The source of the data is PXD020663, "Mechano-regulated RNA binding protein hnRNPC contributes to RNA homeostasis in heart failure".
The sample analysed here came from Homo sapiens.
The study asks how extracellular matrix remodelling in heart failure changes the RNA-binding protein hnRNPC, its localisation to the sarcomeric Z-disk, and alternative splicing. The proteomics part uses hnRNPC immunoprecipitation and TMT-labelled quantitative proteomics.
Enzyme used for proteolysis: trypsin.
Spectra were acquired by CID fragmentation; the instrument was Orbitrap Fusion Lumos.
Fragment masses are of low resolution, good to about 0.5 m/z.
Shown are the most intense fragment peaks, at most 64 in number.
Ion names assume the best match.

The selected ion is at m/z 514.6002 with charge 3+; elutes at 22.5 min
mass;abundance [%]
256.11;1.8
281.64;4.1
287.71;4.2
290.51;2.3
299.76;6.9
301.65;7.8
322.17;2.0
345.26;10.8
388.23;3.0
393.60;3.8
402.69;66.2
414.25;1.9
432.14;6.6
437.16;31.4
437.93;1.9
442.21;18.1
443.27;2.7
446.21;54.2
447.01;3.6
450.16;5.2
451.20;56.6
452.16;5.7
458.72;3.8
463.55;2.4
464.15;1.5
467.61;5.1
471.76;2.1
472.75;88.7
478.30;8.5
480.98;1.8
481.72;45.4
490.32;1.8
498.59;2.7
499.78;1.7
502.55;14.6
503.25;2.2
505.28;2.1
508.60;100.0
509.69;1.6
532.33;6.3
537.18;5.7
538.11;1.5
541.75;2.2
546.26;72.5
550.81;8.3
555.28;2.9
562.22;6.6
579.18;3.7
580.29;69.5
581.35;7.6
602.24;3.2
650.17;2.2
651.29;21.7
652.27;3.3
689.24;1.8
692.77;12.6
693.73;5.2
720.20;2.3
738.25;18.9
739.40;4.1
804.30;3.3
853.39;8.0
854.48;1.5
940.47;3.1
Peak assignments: [(451.20, "y1"), (580.29, "y2"), (651.29, "y3"), (738.25, "y4"), (853.39, "y5"), (940.47, "y6"), (550.81, "y7++"), (442.21, "b1"), (602.24, "b2"), (689.24, "b3"), (345.26, "b3++"), (804.30, "b4"), (402.69, "b4++"), (446.21, "b5++"), (481.72, "b6++"), (546.26, "b7++"), (437.16, "b5-H2O++"), (472.75, "b6-H2O++"), (508.60, "parent-H2O+++"), (443.27, "b1 isotope"), (452.16, "y1 isotope"), (581.35, "y2 isotope"), (652.27, "y3 isotope"), (739.40, "y4 isotope"), (854.48, "y5 isotope")]
ID: (+304.21)-HC(+57.02)SDSAEK(+304.21) (confidence 0.99)
Elemental formula: C51[13C]14H106N14[15N]4O22S
Calculated mass: 1540.7801 Da
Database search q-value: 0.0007
Observed mass: 1540.779 Da
Stretches of unproven order: none